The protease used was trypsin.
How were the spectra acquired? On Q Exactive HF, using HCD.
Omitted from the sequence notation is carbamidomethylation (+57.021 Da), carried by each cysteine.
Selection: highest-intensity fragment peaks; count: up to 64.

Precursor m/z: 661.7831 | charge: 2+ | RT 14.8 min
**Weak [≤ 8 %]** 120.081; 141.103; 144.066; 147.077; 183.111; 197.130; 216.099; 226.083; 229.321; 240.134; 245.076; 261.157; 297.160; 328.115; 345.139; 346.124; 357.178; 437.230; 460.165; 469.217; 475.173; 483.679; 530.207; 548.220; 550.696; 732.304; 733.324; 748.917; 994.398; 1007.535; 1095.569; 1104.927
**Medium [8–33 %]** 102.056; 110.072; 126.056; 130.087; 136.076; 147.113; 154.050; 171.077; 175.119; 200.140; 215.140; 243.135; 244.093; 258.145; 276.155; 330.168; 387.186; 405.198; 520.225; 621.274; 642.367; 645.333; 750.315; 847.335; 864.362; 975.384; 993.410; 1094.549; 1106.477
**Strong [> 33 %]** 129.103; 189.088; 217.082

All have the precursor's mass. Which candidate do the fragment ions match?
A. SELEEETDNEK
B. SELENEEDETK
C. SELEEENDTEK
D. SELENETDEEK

Candidate D. Matched b and y fragment ions: 7 for A, 8 for B, 7 for C and 11 for D.

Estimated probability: 0.99
Matched peaks: 147.113 = y1; 276.155 = y2; 405.198 = y3; 520.225 = y4; 621.274 = y5; 750.315 = y6; 864.362 = y7; 993.410 = y8; 1106.477 = y9; 217.082 = b2; 330.168 = b3; 129.103 = y1-H2O; 130.087 = y1-NH3; 258.145 = y2-H2O; 387.186 = y3-H2O; 732.304 = y6-H2O; 847.335 = y7-NH3; 975.384 = y8-H2O; 189.088 = a2; 215.140 = int(EL-CO); 216.099 = int(EN-CO); 226.083 = int(EN-H2O); 243.135 = int(EL); 244.093 = int(EN); 245.076 = int(DE); 328.115 = int(ETD-H2O); 345.139 = int(NET); 346.124 = int(ETD); 357.178 = int(LEN); 102.056 = Imm-E